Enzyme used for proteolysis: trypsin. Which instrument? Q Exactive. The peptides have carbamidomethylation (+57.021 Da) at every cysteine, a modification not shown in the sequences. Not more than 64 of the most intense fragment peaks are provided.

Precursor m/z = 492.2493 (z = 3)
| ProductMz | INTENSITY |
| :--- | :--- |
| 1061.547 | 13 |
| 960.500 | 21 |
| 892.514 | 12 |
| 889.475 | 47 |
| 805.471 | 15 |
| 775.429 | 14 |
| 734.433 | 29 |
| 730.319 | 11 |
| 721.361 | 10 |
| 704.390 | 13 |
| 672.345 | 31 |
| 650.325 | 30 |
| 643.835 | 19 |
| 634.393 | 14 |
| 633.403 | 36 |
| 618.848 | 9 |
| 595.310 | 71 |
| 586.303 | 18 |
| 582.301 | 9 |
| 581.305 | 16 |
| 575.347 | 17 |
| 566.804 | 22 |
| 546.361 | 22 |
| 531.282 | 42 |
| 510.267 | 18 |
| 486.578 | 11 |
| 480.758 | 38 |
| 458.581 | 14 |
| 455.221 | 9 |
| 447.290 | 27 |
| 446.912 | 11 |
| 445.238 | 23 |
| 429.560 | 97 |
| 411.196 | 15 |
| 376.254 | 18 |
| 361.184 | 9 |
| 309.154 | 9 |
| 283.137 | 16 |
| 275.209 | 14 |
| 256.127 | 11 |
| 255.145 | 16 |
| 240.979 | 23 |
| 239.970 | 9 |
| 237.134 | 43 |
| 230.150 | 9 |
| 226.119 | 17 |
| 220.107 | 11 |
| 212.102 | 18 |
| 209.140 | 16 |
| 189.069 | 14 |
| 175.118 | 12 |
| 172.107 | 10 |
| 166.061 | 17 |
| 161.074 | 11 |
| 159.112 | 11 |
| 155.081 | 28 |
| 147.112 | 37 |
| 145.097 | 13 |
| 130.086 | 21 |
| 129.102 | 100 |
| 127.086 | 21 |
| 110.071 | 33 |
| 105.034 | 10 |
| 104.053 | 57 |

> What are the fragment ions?
129.102 [y1-H2O], 429.560 [y14³⁺], 595.310 [y13²⁺], 104.053 [immonium M], 889.475 [y9], 531.282 [y11²⁺], 480.758 [y10²⁺], 147.112 [y1], 672.345 [y15²⁺], 445.238 [y9²⁺], 566.804 [y12²⁺], 130.086 [y1-NH3], 960.500 [y10], 643.835 [y14²⁺], 586.303 [y13-H2O²⁺], 212.102 [int GPG], 226.119 [int PGA], 575.347 [y5], 283.137 [int GPGA], 775.429 [y7], 189.069 [b2], 1061.547 [y11], 704.390 [y6], 161.074 [a2], 486.578 [precursor-NH3³⁺], 455.221 [int PGATAG]

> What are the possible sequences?
1. MGPGATAGGAEKSNVK	high